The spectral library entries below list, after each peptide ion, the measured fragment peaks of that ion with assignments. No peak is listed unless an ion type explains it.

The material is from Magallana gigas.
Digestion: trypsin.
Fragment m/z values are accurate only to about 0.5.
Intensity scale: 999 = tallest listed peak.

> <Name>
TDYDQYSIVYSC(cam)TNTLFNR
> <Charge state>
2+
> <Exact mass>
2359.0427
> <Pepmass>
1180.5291
mass|INTENSITY|Ion
436.3|101|y3
549.3|72|y4
650.3|100|y5
764.4|64|y6
768.3|50|b6-H2O
786.3|99|b6
865.5|111|y7
866.5|79|y7 isotope
873.3|53|b7
924.6|55|y15-H2O++
933.5|49|y15++
968.3|326|b8-H2O
986.4|122|b8
1025.4|229|y8
1026.5|110|y8 isotope
1067.4|313|b9-H2O
1068.5|140|b9-H2O isotope
1085.4|274|b9
1086.4|128|b9 isotope
1094.5|49|y9-H2O
1112.4|644|y9
1113.4|364|y9 isotope
1230.5|116|b10-H2O
1248.5|171|b10
1249.4|66|b10 isotope
1257.6|72|y10-H2O
1258.5|78|y10-NH3
1275.5|999|y10
1276.5|612|y10 isotope
1317.5|45|b11-H2O
1335.5|58|b11
1356.6|58|y11-H2O
1374.6|687|y11
1375.6|585|y11 isotope
1477.5|68|b12-H2O
1487.6|100|y12
1488.8|97|y12 isotope
1495.7|50|b12
1574.7|268|y13
1575.7|210|y13 isotope
1737.8|54|y14
Match probability: 0.99

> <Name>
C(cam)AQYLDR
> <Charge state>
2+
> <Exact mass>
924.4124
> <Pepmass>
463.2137
mass|INTENSITY|Ion
175.2|49|y1
204.1|93|a2
232.2|117|b2
290.3|95|y2
343.3|37|b3-NH3
360.3|143|b3
403.4|132|y3
454.4|999|prec-H2O++
506.2|36|b4-NH3
523.2|47|b4
566.3|321|y4
567.3|78|y4 isotope
608.4|37|a5
677.4|45|y5-NH3
694.4|381|y5
695.4|95|y5 isotope
723.4|98|a6
Match probability: 0.98